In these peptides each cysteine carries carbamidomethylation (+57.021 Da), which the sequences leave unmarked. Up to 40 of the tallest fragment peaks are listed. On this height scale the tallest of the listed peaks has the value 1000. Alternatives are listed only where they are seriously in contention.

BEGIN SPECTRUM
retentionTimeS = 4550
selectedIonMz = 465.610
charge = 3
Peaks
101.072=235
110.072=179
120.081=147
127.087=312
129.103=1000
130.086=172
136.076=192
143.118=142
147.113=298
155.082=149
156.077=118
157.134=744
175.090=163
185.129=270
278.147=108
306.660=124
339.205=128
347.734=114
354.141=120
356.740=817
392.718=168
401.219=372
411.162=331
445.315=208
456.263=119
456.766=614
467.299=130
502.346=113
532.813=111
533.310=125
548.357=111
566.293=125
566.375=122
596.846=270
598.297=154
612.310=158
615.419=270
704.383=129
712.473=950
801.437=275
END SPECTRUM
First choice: ALQQNGAPGIAKVK [90%]
Molecular formula: C61H107N19O18 | Theoretical neutral mass: 1393.8041 Da | Intensity explained: 53% | Source protein: Very long chain fatty acid elongase 1 (ELOVL1, Q9BW60) | Position in protein: 264-277 | Protein's organism: Homo sapiens | Precursor neutral mass: 1393.808 Da | Stretches of unproven order: A1-L2, Q3-G6, G9-I10, A11-V13
Explained peaks: Imm-Q (101.072), y1-H2O (129.103), y1-NH3 (130.086), y1 (147.113), a2 (157.134), b2 (185.129), internal APGI (339.205), y7^2 (356.740), y4 (445.315), internal PGIAK (467.299), y11-NH3^2 (533.310), b6 (612.310), y6 (615.419), y7 (712.473)

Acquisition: Origin (species): Homo sapiens. Fragmentation mode: HCD.